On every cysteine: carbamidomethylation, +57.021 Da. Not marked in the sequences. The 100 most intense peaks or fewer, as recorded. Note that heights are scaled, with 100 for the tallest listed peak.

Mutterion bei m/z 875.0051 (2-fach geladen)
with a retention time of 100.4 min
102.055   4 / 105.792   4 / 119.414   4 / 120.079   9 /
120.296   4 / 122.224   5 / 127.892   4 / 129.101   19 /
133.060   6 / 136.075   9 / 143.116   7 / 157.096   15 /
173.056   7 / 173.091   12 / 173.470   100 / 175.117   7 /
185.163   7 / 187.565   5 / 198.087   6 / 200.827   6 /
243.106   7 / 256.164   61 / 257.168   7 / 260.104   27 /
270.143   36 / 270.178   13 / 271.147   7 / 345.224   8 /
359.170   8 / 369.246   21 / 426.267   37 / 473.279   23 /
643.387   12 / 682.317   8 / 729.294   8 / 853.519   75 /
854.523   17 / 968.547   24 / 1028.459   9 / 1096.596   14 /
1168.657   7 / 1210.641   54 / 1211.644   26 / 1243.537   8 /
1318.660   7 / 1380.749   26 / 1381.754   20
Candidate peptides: {"(carb)-IVIGINQDPLGIQGIR": "fairly high, 90%"}
PTMs: carbamylation on the N-terminus; Chemical formula: C77H133N23O23; Error: +0.7 ppm; Share of listed intensity explained: 60%; Bond coverage: 12 of 15; Residues the ladder does not order: P9-L10, G11-I12, G14-I15
Explained peaks:
853.519	y(8)
256.164	b(2)
1210.641	y(11)
426.267	b(4)
1211.644	y(11)+i
1380.749	y(13)
968.547	y(9)
473.279	y(4)
369.246	b(3)
1381.754	y(13)+i
129.101	a(1)
854.523	y(8)+i
157.096	b(1)
1096.596	y(10)
270.178	int VIG
643.387	y(6)
345.224	y(3)
175.117	y(1)
243.106	int NQ
257.168	b(2)+i

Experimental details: The specimen is from Labeo rohita. The sample: material: intestine tissue; treatment: vehicle (PBS injection); time: 48 hours post infection. The protease here was trypsin. The mass spectrometer used was Orbitrap Fusion, with HCD as the fragmentation method.